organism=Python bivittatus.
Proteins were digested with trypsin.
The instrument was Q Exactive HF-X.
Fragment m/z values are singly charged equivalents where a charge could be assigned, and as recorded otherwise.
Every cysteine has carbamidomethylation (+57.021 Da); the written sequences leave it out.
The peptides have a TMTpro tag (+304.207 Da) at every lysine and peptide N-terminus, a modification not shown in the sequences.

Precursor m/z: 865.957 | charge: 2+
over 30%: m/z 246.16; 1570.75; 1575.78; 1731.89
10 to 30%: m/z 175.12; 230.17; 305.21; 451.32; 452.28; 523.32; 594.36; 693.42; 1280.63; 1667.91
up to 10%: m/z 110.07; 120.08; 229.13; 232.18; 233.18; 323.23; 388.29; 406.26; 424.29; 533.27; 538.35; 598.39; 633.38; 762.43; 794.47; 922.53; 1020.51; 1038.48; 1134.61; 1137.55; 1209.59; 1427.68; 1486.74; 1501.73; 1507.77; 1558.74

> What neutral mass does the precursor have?
Applying (m/z − 1.00728) × 2 yields 1729.899 Da.

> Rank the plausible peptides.
- FAAVTQFEATDAR [high, 99%]

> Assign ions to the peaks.
immonium F = 120.08, y1 = 175.12, y2-17 = 229.13, y2 = 246.16, tag ion = 305.21, a1 = 424.29, b1 = 452.28, b2 = 523.32, y5 = 533.27, b3 = 594.36, b4 = 693.42, b5 = 794.47, b6 = 922.53, y9 = 1038.48, y10 = 1137.55

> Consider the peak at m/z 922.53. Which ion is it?
It is b6 at m/z 922.53: the first 6 residues (FAAVTQ), charge 1+.

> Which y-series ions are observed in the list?
y1, y2, y5, y9 and y10.